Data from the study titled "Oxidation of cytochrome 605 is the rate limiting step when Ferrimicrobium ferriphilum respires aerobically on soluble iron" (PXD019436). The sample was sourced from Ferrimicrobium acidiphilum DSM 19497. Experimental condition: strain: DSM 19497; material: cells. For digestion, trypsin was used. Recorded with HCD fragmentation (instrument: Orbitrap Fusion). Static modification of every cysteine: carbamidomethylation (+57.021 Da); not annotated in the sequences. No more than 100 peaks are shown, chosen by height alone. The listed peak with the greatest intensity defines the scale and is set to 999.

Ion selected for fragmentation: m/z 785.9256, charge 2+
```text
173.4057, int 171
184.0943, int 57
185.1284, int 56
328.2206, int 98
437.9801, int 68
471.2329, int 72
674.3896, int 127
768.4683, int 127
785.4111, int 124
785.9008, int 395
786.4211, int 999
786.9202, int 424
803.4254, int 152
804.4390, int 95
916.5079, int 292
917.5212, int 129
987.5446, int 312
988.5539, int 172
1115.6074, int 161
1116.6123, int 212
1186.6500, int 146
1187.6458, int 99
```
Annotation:
- 674.3896: y6
- 803.4254: y7
- 916.5079: y8
- 987.5446: y9
- 1115.6074: y10
- 1186.6500: y11
- 185.1284: b2
- 988.5539: y9 isotope
- 1116.6123: y10 isotope
- 1187.6458: y11 isotope
Peptide: LAAEAQALETVGLER, 0.99
Modifications: none
Formula: C67H115N19O24
Monoisotopic mass: 1569.8362 Da
Precursor error: +0.3 ppm
Intensity explained: 39%
Bond coverage: 7 of 14
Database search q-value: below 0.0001
Precursor neutral mass: 1569.837 Da